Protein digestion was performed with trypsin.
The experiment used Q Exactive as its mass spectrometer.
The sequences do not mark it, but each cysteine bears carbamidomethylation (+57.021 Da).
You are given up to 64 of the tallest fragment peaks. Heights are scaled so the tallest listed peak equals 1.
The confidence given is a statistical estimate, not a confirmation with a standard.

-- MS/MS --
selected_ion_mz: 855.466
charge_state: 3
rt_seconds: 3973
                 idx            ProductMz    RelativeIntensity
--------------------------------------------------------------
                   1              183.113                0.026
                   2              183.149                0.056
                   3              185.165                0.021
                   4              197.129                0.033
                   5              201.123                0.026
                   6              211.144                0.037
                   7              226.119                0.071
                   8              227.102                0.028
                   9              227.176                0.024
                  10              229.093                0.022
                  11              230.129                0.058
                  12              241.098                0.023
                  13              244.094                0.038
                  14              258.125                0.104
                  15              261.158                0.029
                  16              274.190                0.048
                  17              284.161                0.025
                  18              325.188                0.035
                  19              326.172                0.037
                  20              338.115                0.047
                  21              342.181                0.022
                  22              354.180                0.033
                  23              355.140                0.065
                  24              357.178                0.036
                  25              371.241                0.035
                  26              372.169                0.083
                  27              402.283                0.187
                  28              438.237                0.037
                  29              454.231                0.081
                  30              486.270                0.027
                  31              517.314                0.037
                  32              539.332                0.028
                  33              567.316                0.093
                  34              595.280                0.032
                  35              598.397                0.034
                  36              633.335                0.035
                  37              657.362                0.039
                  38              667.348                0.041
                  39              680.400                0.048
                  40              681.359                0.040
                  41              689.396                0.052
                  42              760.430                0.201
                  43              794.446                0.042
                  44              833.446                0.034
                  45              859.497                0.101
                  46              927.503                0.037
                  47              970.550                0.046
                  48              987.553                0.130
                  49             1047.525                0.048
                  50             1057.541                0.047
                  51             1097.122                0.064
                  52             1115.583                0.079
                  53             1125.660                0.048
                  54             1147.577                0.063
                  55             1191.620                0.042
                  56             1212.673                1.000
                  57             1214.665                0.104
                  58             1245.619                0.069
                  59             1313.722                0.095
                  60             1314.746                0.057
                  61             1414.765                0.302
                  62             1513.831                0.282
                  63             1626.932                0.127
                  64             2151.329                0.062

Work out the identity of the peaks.
y3 +VRK: 402.283
y4 +D: 517.314
y6 +TA: 689.396
y7 +A: 760.430
y8 +V: 859.497
y9 +Q: 987.553
y11 +PQ: 1212.673
y12 +T: 1313.722
y12(2+): 657.362
y13 +T: 1414.765
y14 +V: 1513.831
y15 +I: 1626.932
y21(2+): 1097.122
b2 +WA: 258.125
b3 +N: 372.169
y9-NH3: 970.550
b3-NH3: 355.140
a2: 230.129
internal-VT-H2O: 183.113
internal-PI-CO: 183.149
internal-VT: 201.123
internal-PI: 211.144
internal-PQ: 226.119
internal-II: 227.176
internal-DGA: 244.094
internal-NPI: 325.188
internal-PID: 326.172
internal-PQQ: 354.180
internal-IDGA: 357.178
internal-PIDGA: 454.231
internal-PIDGAI: 567.316

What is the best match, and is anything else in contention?
WANPIDGAIIVTTPQQVATADVRK
Est. probability: 99%
Alternative assignments: -

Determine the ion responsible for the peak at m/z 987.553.
It is y9 at m/z 987.553: the last 9 residues (QVATADVRK), charge 1+.

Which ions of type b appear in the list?
b2 and b3.

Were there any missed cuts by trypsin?
1 altogether: after R23.